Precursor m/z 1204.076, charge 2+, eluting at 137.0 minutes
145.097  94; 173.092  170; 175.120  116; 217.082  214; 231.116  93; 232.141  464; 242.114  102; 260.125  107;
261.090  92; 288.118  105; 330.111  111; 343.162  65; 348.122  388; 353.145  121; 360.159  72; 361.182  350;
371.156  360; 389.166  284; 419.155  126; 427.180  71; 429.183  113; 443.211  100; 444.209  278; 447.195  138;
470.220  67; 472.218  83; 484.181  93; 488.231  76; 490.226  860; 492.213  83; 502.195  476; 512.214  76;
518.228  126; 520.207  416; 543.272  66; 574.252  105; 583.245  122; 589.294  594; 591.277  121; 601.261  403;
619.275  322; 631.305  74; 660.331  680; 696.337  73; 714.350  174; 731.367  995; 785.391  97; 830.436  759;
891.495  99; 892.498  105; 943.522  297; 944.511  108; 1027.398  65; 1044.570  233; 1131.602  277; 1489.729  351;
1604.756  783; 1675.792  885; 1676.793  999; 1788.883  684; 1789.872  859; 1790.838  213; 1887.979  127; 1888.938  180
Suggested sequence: TASEMVLADD(-h2o)NFSTIVAAVEEGR
Confidence: fairly high
Could also be: n/a
Chemical formula: C102H163N27O38S
Backbone bonds with an ion: 19 of 22
Precursor neutral mass: 2406.137 Da
Order not shown by the fragments: T1-A2, D10-F12
Ion assignments: y1 at 175.120, y2 at 232.141, y3 at 361.182, y4 at 490.226, y5 at 589.294, y6 at 660.331, y7 at 731.367, y8 at 830.436, y9 at 943.522, y10 at 1044.570, y11 at 1131.602, y14 at 1489.729, y15 at 1604.756, y16 at 1675.792, y17 at 1788.883, b2 at 173.092, b3 at 260.125, b4 at 389.166, b5 at 520.207, b6 at 619.275, b16 at 1676.793, y4-H2O at 472.218, b3-H2O at 242.114, b4-H2O at 371.156, b5-H2O at 502.195, b6-H2O at 601.261, b7-H2O at 714.350, b8-H2O at 785.391, a2 at 145.097, a5 at 492.213, a6 at 591.277, internal SE at 217.082, internal MV at 231.116, internal EM at 261.090, internal ASE at 288.118, internal SEM-H2O at 330.111, internal SEM at 348.122, internal EMV at 360.159, internal SEMV at 447.195, y17 M+1 at 1789.872

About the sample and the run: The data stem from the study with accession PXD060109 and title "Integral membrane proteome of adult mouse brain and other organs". Organism: Mus musculus. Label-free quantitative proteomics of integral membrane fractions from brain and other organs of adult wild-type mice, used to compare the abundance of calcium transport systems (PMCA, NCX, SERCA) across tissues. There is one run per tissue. The sample: genotype: wild type; material: skeletal muscle; extract: integral membrane fraction (carbonate-extracted); time: adult. The digest was prepared with trypsin.